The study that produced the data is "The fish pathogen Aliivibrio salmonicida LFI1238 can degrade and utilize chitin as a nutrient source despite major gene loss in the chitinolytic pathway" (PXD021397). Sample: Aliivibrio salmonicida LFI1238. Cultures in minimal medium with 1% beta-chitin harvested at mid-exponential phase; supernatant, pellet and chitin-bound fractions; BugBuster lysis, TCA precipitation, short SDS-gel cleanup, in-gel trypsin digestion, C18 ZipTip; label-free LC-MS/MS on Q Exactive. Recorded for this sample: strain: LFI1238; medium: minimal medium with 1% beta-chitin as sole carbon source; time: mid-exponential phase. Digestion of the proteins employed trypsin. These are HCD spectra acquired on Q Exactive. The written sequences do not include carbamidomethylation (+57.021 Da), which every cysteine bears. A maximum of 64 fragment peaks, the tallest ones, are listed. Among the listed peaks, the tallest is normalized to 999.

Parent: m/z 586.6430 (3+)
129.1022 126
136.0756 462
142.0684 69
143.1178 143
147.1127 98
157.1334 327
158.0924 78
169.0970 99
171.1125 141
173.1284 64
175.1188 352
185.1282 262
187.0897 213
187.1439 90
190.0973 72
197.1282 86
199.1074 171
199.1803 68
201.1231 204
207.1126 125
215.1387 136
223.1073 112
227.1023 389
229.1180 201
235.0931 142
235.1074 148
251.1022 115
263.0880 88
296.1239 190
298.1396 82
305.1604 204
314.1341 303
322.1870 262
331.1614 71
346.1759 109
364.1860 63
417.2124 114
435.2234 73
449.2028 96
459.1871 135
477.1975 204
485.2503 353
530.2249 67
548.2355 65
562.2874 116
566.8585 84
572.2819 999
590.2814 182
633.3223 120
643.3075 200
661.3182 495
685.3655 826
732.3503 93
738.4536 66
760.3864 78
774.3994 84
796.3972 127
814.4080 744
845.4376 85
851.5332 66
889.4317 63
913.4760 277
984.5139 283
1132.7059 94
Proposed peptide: IAPESYIAVELSYFR
Estimated confidence: very high
Modified residues: none
Calculated mass: 1756.9036 Da
Error: +2.0 ppm
Explained intensity: 78%
Bonds covered: 10 of 14
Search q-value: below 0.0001
Residues whose order the peaks leave open: I1-A2, P3-Y6
Interpreted peaks: y1 +R at 175.1188, y2 +F at 322.1870, y3 +Y at 485.2503, y4 +S at 572.2819, y5 +L at 685.3655, y6 +E at 814.4080, y7 +V at 913.4760, y8 +A at 984.5139, b2 +IA at 185.1282, b6 at 661.3182, b7 +I at 774.3994, b8 +A at 845.4376, y1-NH3 at 158.0924, y2-NH3 at 305.1604, y6-H2O at 796.3972, b6-H2O at 643.3075, a2 at 157.1334, a6 at 633.3223, internal-AV-CO at 143.1178, internal-AP at 169.0970, internal-AV at 171.1125, internal-LS-CO at 173.1284, internal-PE-CO at 199.1074, internal-LS at 201.1231, internal-SY-CO at 223.1073, internal-PE at 227.1023, internal-VE at 229.1180, internal-SY at 251.1022, internal-PES-H2O at 296.1239, internal-APE at 298.1396, internal-PES at 314.1341, internal-SYI-H2O at 346.1759, internal-SYI at 364.1860, internal-SYIA at 435.2234, internal-PESY at 477.1975, internal-PESYI at 590.2814, imm(Y) at 136.0756